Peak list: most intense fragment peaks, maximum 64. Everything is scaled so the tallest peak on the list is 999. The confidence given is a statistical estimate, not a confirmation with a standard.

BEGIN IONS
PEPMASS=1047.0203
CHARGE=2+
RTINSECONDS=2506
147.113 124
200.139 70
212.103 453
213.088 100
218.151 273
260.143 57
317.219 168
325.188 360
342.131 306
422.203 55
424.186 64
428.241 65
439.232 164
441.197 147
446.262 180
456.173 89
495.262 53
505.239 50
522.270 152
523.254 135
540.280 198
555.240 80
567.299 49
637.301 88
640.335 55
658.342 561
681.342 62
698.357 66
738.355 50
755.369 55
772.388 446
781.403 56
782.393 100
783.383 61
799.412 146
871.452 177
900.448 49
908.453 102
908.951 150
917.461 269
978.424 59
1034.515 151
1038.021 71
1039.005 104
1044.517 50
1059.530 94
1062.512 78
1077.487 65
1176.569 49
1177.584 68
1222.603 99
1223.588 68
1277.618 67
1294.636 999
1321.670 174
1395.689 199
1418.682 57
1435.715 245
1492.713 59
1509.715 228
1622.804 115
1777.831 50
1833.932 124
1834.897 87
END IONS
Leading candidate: KMPNLNTPYYVNPDEVAK
Conf.: very high
Chemical formula: C94H145N23O29S; Error: -1.9 ppm; Backbone bonds with an ion: 13 of 17; Taxon: Gibberella zeae; Neutral mass: 2092.026 Da; Residues whose order the peaks leave open: K1-M2, P3-N4, P8-Y9, P13-D14
Marked peaks: 147.113 -> y1 +K | 218.151 -> y2 +A | 317.219 -> y3 +V | 446.262 -> y4 +E | 658.342 -> y6 +PD | 772.388 -> y7 +N | 871.452 -> y8 +V | 1034.515 -> y9 +Y | 1294.636 -> y11 +PY | 1395.689 -> y12 +T | 1509.715 -> y13 +N | 755.369 -> y13++ | 1622.804 -> y14 +L | 1833.932 -> y16 +PN | 917.461 -> y16++ | 260.143 -> b2 +KM | 698.357 -> b6 | 799.412 -> b7 +T | 1059.530 -> b9 +PY | 1222.603 -> b10 +Y | 1321.670 -> b11 +V | 1435.715 -> b12 +N | 200.139 -> y2-H2O | 640.335 -> y6-H2O | 1277.618 -> y11-NH3 | 1492.713 -> y13-NH3 | 908.453 -> y16-H2O++ | 908.951 -> y16-NH3++ | 567.299 -> b5-NH3 | 681.342 -> b6-NH3 | 781.403 -> b7-H2O | 782.393 -> b7-NH3 | 1418.682 -> b12-NH3 | 1038.021 -> prec-H2O++ | 212.103 -> internal PN | 213.088 -> internal PD | 325.188 -> internal PNL | 342.131 -> internal PDE | 424.186 -> internal PYY | 439.232 -> internal PNLN | 441.197 -> internal PDEV | 456.173 -> internal NPDE | 523.254 -> internal PYYV | 540.280 -> internal PNLNT | 637.301 -> internal PYYVN

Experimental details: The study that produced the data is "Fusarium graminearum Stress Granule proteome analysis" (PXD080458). The sample was obtained from Fusarium graminearum. Sample conditions: extract: stress granule-enriched fraction. Proteolysis: trypsin. The experiment used Q Exactive as its mass spectrometer.